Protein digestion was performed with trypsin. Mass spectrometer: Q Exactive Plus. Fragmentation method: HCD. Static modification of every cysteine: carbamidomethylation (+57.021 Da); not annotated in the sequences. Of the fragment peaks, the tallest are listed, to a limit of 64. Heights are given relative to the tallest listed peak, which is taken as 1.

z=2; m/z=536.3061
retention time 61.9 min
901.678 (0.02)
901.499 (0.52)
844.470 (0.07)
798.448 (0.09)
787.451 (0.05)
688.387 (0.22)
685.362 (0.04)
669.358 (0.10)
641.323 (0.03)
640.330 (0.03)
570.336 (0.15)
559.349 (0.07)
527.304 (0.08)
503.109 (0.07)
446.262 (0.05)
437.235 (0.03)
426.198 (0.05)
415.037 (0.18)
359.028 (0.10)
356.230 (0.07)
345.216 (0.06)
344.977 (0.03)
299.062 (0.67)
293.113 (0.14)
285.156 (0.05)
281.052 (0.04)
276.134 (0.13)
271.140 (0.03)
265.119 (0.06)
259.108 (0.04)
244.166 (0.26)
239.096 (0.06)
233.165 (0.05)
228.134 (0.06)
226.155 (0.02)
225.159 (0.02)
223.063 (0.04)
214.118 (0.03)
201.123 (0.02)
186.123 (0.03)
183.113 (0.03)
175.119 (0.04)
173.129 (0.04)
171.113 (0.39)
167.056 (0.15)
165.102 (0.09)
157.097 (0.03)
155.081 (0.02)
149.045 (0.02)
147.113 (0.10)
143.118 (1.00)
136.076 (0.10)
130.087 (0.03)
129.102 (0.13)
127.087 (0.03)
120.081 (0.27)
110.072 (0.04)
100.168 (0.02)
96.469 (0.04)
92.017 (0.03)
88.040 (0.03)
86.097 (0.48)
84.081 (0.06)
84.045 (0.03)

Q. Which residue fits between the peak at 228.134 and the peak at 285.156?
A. The distance between the peaks is 57.022, which fits the residue mass of glycine (G), 57.021.

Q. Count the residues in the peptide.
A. The peptide is 11 residues long.

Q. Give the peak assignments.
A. [(147.113, "y1"), (244.166, "y2"), (345.216, "y3"), (446.262, "y4"), (559.349, "y5"), (688.387, "y6"), (787.451, "y7"), (844.470, "y8"), (901.499, "y9"), (171.113, "b2"), (228.134, "b3"), (285.156, "b4"), (129.102, "y1-H2O"), (130.087, "y1-NH3"), (226.155, "y2-H2O"), (143.118, "a2"), (527.304, "precursor-H2O²⁺"), (157.097, "internal GV"), (214.118, "internal GGV"), (84.045, "Imm-E-H2O"), (84.081, "Imm-K-NH3"), (86.097, "Imm-L/I")]

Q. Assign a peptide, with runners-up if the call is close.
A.
  GLGGVELTTPK	high